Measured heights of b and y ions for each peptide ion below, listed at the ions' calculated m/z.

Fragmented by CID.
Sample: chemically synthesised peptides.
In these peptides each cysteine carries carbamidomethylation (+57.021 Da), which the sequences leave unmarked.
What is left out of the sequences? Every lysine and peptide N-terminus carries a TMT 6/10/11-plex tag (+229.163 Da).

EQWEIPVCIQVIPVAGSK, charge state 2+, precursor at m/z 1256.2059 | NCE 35
359.213 1 b1
376.276 2 y1
463.308 2 y2
487.271 8 b2
520.329 8 y3
591.366 12 y4
673.351 12 b3
690.435 2 y5
787.488 96 y6
802.393 80 b4
900.572 21 y7
915.477 96 b5
999.640 8 y8
1012.530 3 b6
1077.103 1 y17++
1111.599 14 b7
1127.699 12 y9
1240.783 3 y10
1271.629 5 b8
1384.713 10 b9
1400.813 14 y11
1499.882 2 y12
1512.772 10 b10
1596.934 100 y13
1611.840 21 b11
1710.019 10 y14
1724.924 45 b12
1839.061 4 y15
1921.046 3 b14
1992.083 2 b15

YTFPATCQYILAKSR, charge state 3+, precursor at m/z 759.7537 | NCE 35
262.151 4 y2
310.208 2 y3++
345.727 5 y4++
393.234 22 b1
402.269 5 y5++
458.811 9 y6++
494.281 24 b2
540.342 11 y7++
604.372 7 y8++
619.409 15 y3
641.350 64 b3
684.387 22 y9++
690.446 31 y4
734.911 27 y10++
738.402 100 b4
770.429 7 y11++
803.530 40 y5
809.440 31 b5
818.956 73 y12++
892.490 55 y13++
910.487 25 b6
916.614 25 y6
943.014 75 y14++
1008.555 20 b13++
1052.071 35 b14++
1070.518 9 b7
1079.677 20 y7
1198.576 16 b8
1207.736 9 y8
1361.640 24 b9
1367.767 4 y9
1468.814 5 y10
1474.724 4 b10
1539.851 4 y11
1636.904 9 y12
1658.845 2 b12

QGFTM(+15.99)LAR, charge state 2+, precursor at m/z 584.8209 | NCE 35
175.119 21 y1
246.156 8 y2
358.229 74 b1
359.240 25 y3
406.210 2 y7++
415.250 19 b2
506.276 5 y4
562.319 72 b3
607.323 13 y5
663.366 28 b4
754.392 8 y6
810.402 77 b5
811.413 100 y7
923.486 45 b6
994.523 73 b7

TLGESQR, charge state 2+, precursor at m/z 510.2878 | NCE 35
175.119 26 y1
288.640 2 y5++
303.178 10 y2
331.218 16 b1
345.182 3 y6++
390.210 73 y3
444.302 23 b2
519.252 5 y4
576.274 24 y5
630.366 100 b4
689.358 31 y6
717.398 23 b5
845.457 41 b6

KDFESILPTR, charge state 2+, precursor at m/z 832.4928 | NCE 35
373.219 13 y3
486.303 9 y4
533.303 24 b5++
587.428 20 b1
589.845 22 b6++
599.388 4 y5
646.387 30 b7++
686.420 58 y6
694.913 4 b8++
702.455 100 b2
745.437 14 b9++
815.462 8 y7
849.523 6 b3
962.531 93 y8
978.566 41 b4
1065.598 8 b5
1077.557 24 y9
1178.682 20 b6
1291.766 44 b7
1388.819 2 b8
1489.867 8 b9

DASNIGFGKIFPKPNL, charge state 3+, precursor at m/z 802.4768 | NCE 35
343.198 5 y3
345.197 18 b1
416.234 6 b2
503.266 4 b3
529.334 3 y7++
617.309 18 b4
674.885 100 b9++
700.456 10 y4
707.963 9 y8++
730.393 30 b5
731.427 87 b10++
736.474 23 y9++
787.415 25 b6
804.961 6 b11++
810.008 3 y10++
838.519 27 y11++
853.488 3 b12++
895.061 14 y12++
934.483 10 b7
944.577 55 y6
952.082 13 y13++
991.505 5 b8
995.598 17 y14++
1031.117 35 y15++
1032.116 21 b13++
1057.661 16 y7
1080.643 9 b14++
1461.847 4 b10
1471.940 3 y9
1608.915 5 b11
1676.030 1 y11

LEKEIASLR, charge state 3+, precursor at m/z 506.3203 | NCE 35
175.119 28 y1
188.121 1 y3++
288.203 4 y2
343.254 10 b1
375.235 2 y3
415.281 12 b3++
446.272 8 y4
472.297 19 b2
479.802 77 b4++
523.332 30 y7++
536.344 43 b5++
559.356 29 y5
571.863 66 b6++
587.853 30 y8++
615.379 100 b7++
671.921 72 b8++
688.399 5 y6

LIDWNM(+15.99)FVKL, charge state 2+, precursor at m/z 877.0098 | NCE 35
343.254 9 b1
456.338 9 b2
489.360 18 y2
571.365 100 b3
588.428 9 y3
757.445 9 b4
811.462 82 b9++
1182.654 45 y7
1264.660 9 b8
1297.681 18 y8